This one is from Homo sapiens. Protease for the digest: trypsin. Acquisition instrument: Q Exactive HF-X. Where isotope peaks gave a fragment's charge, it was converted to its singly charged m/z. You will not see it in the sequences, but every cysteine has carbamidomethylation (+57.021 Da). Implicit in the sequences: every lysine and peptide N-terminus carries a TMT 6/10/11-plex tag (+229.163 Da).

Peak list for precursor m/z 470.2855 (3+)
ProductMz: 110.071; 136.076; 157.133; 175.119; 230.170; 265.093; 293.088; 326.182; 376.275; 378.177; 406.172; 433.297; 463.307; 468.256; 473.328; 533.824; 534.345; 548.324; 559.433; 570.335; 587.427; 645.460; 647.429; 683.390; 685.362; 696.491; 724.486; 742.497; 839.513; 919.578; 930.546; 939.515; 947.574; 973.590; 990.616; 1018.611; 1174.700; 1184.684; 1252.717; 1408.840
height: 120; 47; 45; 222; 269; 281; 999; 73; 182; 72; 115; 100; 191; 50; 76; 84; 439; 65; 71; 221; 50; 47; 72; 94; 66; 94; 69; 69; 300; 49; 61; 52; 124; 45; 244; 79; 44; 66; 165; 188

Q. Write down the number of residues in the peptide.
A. Number of residues: 8.

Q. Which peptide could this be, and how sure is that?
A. KHN[Deamidated]LNPAR (0.99)

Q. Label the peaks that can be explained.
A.
  175.12 y1
  570.34 y5
  685.36 y6
  587.43 b1
  724.49 b2
  839.51 b3
  533.82 b5^2
  326.18 y3-17
  559.43 a1
  696.49 a2
  1408.84 precursor
  110.07 imm. H
  230.17 cleaved tag

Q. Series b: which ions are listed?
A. b1, b2, b3 and b5.

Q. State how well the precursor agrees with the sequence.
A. The calculated m/z comes out at 470.2857, for an error of -0.4 ppm.

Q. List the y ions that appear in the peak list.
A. y1, y5 and y6.